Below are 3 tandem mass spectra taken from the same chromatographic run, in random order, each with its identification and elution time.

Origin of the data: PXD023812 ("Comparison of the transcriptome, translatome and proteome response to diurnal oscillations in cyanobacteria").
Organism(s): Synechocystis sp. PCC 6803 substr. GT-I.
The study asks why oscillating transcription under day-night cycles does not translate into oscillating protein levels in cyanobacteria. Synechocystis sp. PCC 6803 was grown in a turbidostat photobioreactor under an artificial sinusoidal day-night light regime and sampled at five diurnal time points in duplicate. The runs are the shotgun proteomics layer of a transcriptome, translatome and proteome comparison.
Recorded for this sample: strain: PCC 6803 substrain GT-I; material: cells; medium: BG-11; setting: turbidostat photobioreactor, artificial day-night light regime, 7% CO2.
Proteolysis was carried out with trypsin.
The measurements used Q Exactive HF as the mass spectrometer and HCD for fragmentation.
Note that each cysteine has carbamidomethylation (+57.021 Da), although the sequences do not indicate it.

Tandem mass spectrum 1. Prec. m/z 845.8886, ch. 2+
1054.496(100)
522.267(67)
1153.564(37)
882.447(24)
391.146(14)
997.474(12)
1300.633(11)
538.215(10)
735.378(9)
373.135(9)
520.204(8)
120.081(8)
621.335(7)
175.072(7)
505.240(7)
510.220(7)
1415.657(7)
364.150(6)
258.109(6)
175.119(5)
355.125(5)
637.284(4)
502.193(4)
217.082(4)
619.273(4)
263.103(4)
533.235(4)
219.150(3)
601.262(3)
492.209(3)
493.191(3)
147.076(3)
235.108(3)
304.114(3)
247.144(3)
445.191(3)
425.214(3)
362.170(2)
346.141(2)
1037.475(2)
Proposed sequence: SSTDFVGDFNVPSYR, secure
Peak identities: y_9 (1054.496), y_4 (522.267), y_10 (1153.564), y_7 (882.447), b_4 (391.146), y_8 (997.474), y_11 (1300.633), b_5 (538.215), y_6 (735.378), b_4-H2O (373.135), b_5-H2O (520.204), imm F (120.081), y_5 (621.335), b_2 (175.072), y_4-NH3 (505.240), a_5 (510.220), y_12 (1415.657), internal TDF (364.150), b_3-H2O (258.109), y_1 (175.119), b_6 (637.284), internal TD (217.082), b_6-H2O (619.273), internal DF (263.103), internal FV-CO (219.150), a_2 (147.076), internal DF-CO (235.108), internal STD (304.114), internal FV (247.144), y_3 (425.214), internal DFV (362.170), internal TDF-H2O (346.141), y_9-NH3 (1037.475)
Recorded at 49.3 min

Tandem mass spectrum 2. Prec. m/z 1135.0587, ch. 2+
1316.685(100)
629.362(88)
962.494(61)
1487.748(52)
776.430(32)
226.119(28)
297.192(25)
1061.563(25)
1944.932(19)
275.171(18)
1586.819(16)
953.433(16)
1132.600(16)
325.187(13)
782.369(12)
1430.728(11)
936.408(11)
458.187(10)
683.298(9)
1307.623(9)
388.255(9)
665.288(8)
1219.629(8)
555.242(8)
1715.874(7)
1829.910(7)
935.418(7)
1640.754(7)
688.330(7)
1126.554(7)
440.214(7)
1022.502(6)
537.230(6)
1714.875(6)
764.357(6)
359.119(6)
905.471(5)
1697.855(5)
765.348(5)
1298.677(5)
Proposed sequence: GPAVN(deam)N(deam)QVGNPSAVGEFPGSLGAK, secure
Peak identities: y_14 (1316.685), y_7 (629.362), y_10 (962.494), y_16 (1487.748), y_8 (776.430), b_3 (226.119), a_4 (297.192), y_11 (1061.563), y_20 (1944.932), y_3 (275.171), y_17 (1586.819), b_10 (953.433), y_12 (1132.600), b_4 (325.187), b_8 (782.369), y_15 (1430.728), b_10-NH3 (936.408), internal VN(deam)N(deam)Q (458.187), b_7 (683.298), b_14 (1307.623), y_4 (388.255), b_7-H2O (665.288), y_13 (1219.629), b_6 (555.242), y_18 13C (1715.874), y_19 (1829.910), b_10-H2O (935.418), b_17 (1640.754), precursor-NH3^2 (1126.554), b_5 (440.214), y_21^2 (1022.502), b_6-H2O (537.230), y_18 (1714.875), b_8-H2O (764.357), internal N(deam)N(deam)Q (359.119), y_9 (905.471), y_18-NH3 (1697.855), b_8-NH3 (765.348), y_14-H2O (1298.677)
Recorded at 45.8 min

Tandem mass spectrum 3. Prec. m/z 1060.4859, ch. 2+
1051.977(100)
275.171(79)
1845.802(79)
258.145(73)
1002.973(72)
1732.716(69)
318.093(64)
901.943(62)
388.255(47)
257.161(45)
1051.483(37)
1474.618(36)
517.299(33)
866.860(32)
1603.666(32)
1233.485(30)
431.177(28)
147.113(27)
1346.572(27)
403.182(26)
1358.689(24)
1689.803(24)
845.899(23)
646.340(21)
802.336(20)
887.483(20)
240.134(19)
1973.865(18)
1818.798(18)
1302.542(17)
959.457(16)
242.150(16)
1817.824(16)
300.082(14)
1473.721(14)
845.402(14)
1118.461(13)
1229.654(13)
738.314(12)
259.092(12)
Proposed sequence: N(deam)SDISEDEARDLQEEIQK, secure
Peak identities: precursor-NH3^2 (1051.977), y_2 (275.171), b_16 (1845.802), y_2-NH3 (258.145), y_17^2 (1002.973), b_15 (1732.716), b_3 (318.093), y_15^2 (901.943), y_3 (388.255), y_2-H2O (257.161), precursor-H2O^2 (1051.483), b_13 (1474.618), y_4 (517.299), b_15^2 (866.860), b_14 (1603.666), b_11 (1233.485), b_4 (431.177), y_1 (147.113), b_12 (1346.572), a_4 (403.182), y_11 (1358.689), y_14 (1689.803), y_14^2 13C (845.899), y_5 (646.340), b_14^2 (802.336), y_7 (887.483), b_17 (1973.865), y_16^2 (959.457), internal LQ (242.150), b_3-H2O (300.082), y_12 (1473.721), y_14^2 (845.402), b_10 (1118.461), y_10 (1229.654), internal EE (259.092)
Recorded at 42.3 min